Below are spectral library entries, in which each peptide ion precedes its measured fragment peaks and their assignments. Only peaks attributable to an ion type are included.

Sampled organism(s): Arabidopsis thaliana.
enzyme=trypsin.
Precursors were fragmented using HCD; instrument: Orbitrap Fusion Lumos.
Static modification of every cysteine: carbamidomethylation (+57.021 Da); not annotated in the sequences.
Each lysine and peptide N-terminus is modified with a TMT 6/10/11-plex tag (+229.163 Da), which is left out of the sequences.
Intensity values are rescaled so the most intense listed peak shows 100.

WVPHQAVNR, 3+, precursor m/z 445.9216
<pre>
110.071=12.2 H immonium
175.119=11.6 y1
207.124=4.3 PH-CO internal
230.170=11.3 tag ion
235.119=5.5 PH internal
266.125=2.6 HQ internal
272.136=9.7 y2-NH3
289.162=4.6 y2
362.697=4.1 y6^2+
375.219=5.1 b4^2+
388.230=7.0 y3
388.256=6.9 a1
416.250=37.3 b1
439.249=4.7 b5^2+
442.242=2.6 y4-NH3
459.268=28.0 y4
487.324=9.8 a2
515.318=100.0 b2
570.301=13.3 y5-NH3
587.327=35.3 y5
612.372=3.5 b3
721.435=2.5 a4
724.385=10.9 y6
749.430=6.1 b4
821.438=6.9 y7
</pre>
Match confidence: confident

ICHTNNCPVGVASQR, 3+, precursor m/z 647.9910
<pre>
110.071=8.7 H immonium
175.119=10.6 y1
230.170=19.9 tag ion
320.676=13.6 b3^2+
343.255=12.3 b1
362.195=15.1 b4-H2O^2+
371.201=11.5 b4^2+
419.216=12.6 b5-H2O^2+
428.222=16.5 b5^2+
461.247=16.6 y4
476.238=9.9 b6-H2O^2+
476.732=13.3 b6-NH3^2+
485.244=27.1 b6^2+
503.286=21.1 b2
556.747=11.6 b7-NH3^2+
560.315=8.4 y5
565.259=14.3 b7^2+
617.338=65.6 y6
640.346=25.0 b3
716.406=23.0 y7
741.392=8.3 b4
813.459=100.0 y8
973.489=10.8 y9
1087.529=9.7 y10
</pre>
Match confidence: confident